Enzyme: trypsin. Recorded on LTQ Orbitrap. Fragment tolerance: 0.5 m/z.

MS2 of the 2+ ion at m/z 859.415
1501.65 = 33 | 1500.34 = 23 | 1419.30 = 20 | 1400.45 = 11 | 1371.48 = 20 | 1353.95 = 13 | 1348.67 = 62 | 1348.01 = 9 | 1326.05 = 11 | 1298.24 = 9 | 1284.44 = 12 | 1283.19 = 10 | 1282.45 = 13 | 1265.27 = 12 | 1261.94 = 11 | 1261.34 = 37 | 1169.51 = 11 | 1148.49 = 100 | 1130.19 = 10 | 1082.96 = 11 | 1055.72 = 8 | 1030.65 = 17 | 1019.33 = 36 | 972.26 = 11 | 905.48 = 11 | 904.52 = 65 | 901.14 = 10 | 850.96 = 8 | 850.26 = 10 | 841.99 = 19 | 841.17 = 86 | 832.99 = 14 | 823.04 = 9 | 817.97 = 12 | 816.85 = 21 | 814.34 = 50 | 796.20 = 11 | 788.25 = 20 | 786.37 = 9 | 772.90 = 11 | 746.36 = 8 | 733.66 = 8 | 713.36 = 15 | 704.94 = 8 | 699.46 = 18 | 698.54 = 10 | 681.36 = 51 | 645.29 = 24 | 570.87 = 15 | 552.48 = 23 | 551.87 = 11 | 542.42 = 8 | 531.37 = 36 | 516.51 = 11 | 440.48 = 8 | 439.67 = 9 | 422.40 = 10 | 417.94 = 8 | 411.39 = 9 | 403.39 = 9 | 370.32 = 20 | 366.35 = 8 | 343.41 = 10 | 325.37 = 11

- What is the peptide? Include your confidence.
  SPNASLEDSATNLAEAK
Assignment confidence: 99%
Could also be: none

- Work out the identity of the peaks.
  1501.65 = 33 [unassigned] | 1500.34 = 23 [unassigned] | 1419.30 = 20 [unassigned] | 1400.45 = 11 [unassigned] | 1371.48 = 20 [b14] | 1353.95 = 13 [unassigned] | 1348.67 = 62 [y13] | 1348.01 = 9 [unassigned] | 1326.05 = 11 [unassigned] | 1298.24 = 9 [unassigned] | 1284.44 = 12 [unassigned] | 1283.19 = 10 [unassigned] | 1282.45 = 13 [b13-H2O] | 1265.27 = 12 [unassigned] | 1261.94 = 11 [unassigned] | 1261.34 = 37 [y12] | 1169.51 = 11 [b12-H2O] | 1148.49 = 100 [y11] | 1130.19 = 10 [unassigned] | 1082.96 = 11 [unassigned] | 1055.72 = 8 [unassigned] | 1030.65 = 17 [unassigned] | 1019.33 = 36 [y10] | 972.26 = 11 [b10] | 905.48 = 11 [y9 isotope] | 904.52 = 65 [y9] | 901.14 = 10 [unassigned] | 850.96 = 8 [unassigned] | 850.26 = 10 [precursor-H2O 2+] | 841.99 = 19 [unassigned] | 841.17 = 86 [unassigned] | 832.99 = 14 [unassigned] | 823.04 = 9 [unassigned] | 817.97 = 12 [unassigned] | 816.85 = 21 [unassigned] | 814.34 = 50 [b8] | 796.20 = 11 [b8-H2O] | 788.25 = 20 [unassigned] | 786.37 = 9 [unassigned] | 772.90 = 11 [unassigned] | 746.36 = 8 [y7] | 733.66 = 8 [unassigned] | 713.36 = 15 [unassigned] | 704.94 = 8 [unassigned] | 699.46 = 18 [b7] | 698.54 = 10 [unassigned] | 681.36 = 51 [b7-H2O] | 645.29 = 24 [y6] | 570.87 = 15 [unassigned] | 552.48 = 23 [unassigned] | 551.87 = 11 [unassigned] | 542.42 = 8 [unassigned] | 531.37 = 36 [y5] | 516.51 = 11 [unassigned] | 440.48 = 8 [unassigned] | 439.67 = 9 [unassigned] | 422.40 = 10 [unassigned] | 417.94 = 8 [y4] | 411.39 = 9 [unassigned] | 403.39 = 9 [unassigned] | 370.32 = 20 [b4] | 366.35 = 8 [unassigned] | 343.41 = 10 [unassigned] | 325.37 = 11 [unassigned]

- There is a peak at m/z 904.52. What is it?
  Identity of m/z 904.52: y9 - the last 9 residues (SATNLAEAK), charge 1+.

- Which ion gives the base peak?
  Peak m/z 1148.49 -> y11: the last 11 residues (EDSATNLAEAK), charge 1+.

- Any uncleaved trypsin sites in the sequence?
  No, none.

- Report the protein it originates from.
  non-specific serine/threonine protein kinase (OSJNBb0062D12.129-1, A0A0P0X6F4), residues 488 to 504; the same sequence is also encoded elsewhere (other genes: 2).